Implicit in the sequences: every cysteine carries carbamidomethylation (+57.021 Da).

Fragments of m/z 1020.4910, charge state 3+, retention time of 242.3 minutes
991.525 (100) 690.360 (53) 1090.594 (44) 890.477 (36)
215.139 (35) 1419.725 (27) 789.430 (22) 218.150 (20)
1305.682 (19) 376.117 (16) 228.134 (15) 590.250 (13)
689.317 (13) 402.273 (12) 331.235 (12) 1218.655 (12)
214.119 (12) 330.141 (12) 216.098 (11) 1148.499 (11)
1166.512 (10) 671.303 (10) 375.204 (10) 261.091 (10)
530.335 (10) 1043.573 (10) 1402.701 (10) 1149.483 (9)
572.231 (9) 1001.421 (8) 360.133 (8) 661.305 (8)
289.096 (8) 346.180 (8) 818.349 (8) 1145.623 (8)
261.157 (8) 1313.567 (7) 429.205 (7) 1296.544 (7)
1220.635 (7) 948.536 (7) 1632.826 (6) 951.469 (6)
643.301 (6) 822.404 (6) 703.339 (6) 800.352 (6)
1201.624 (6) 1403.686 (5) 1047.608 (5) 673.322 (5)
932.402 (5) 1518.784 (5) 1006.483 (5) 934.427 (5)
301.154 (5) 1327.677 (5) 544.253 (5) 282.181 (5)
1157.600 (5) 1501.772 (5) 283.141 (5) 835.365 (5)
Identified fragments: 214.119 (internal VN) | 215.139 (b2) | 216.098 (internal SQ) | 218.150 (y2) | 228.134 (internal QV) | 261.091 (internal ME) | 289.096 (internal CQ) | 330.141 (internal NSQ) | 331.235 (y3) | 346.180 (b3) | 360.133 (internal CQA) | 376.117 (internal MED) | 402.273 (y4) | 530.335 (y5) | 590.250 (b5) | 671.303 (b6-H2O) | 689.317 (b6) | 690.360 (y6) | 789.430 (y7) | 800.352 (b7-H2O) | 890.477 (y8) | 932.402 (b8) | 991.525 (y9) | 1001.421 (b9-H2O) | 1090.594 (y10) | 1148.499 (b10-H2O) | 1149.483 (b10-NH3) | 1166.512 (b10) | 1201.624 (y11-NH3) | 1218.655 (y11) | 1296.544 (b11-NH3) | 1305.682 (y12) | 1313.567 (b11) | 1402.701 (y13-NH3) | 1419.725 (y13) | 1501.772 (y14-NH3) | 1518.784 (y14)
Best hit: TLMEDVENSFFLN(+0.98)VNSQVTTVCQALAK
How sure: toss-up
Not ruled out: TLMEDVENSFFLNVNSQVTTVCQALAK picked at isotope +1 - toss-up
Deamidation and a 13C precursor both add about 1 Da.
Protein match: Palmitoyl-protein thioesterase 1 (PPT1, P50897)
Residues: 75-101

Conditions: Species of origin: Homo sapiens. Conditions of this sample: material: cell line; strain: COV318. Cleaved with trypsin. Fragmentation by HCD.